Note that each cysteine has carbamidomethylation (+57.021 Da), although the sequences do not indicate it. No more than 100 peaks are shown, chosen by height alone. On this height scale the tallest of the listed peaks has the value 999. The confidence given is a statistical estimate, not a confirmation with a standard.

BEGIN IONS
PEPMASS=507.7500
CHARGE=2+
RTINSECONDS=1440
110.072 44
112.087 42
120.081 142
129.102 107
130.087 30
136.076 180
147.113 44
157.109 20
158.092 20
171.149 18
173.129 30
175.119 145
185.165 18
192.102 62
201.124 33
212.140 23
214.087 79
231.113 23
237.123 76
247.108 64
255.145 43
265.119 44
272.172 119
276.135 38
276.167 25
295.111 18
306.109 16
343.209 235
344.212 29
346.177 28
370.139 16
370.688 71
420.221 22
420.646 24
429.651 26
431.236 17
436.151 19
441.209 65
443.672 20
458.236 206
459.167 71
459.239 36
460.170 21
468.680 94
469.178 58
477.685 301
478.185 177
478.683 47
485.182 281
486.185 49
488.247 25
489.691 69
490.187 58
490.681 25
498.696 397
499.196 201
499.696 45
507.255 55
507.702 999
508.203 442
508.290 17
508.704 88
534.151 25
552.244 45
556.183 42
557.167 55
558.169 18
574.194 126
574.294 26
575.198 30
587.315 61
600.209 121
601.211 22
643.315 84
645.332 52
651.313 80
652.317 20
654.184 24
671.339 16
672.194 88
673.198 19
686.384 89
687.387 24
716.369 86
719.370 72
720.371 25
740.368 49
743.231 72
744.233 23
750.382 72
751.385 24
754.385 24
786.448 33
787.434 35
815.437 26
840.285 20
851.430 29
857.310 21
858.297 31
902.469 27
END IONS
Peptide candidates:
  YTVVM[+15.9949]ETR [0.99]
Modified residues: oxidation on M5
Formula: C43H71N11O15S
Theoretical neutral mass: 1013.4852 Da
Mass error: +0.3 ppm
Intensity explained: 15%
Cleavages seen: 6 of 7
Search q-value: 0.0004
Protein: Neutrophil cytosol factor 2 (Ncf2, O70145)
Position in protein: 359-366
Precursor neutral mass: 1013.485 Da
Marked peaks: [(175.12, "y1"), (276.17, "y2"), (552.24, "y4"), (651.31, "y5"), (750.38, "y6"), (851.43, "y7"), (265.12, "b2"), (157.11, "y1-18"), (158.09, "y1-17"), (488.25, "y4-64"), (587.32, "y5-64"), (686.38, "y6-64"), (787.43, "y7-64"), (247.11, "b2-18"), (346.18, "b3-18"), (237.12, "a2"), (112.09, "imm(R-17)"), (136.08, "imm(Y)"), (652.32, "y5 isotope"), (687.39, "y6-64 isotope"), (751.39, "y6 isotope")]
Further peaks fit a co-eluting peptide: LSVAAQEAAR (2+), giving b2 201.12, y5 574.29, y6 645.33, y7 716.37, y8 815.44, y9 902.47

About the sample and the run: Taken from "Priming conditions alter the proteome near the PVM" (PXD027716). Sample origin: Mus musculus. The sample: strain: T. gondii ME49 expressing GFP and luciferase; material: bone marrow-derived dendritic cells; treatment: Toxoplasma gondii infection; time: 2 h post-infection. The digestion used trypsin. The peptide ions were fragmented by HCD; the mass spectrometer was Q Exactive HF.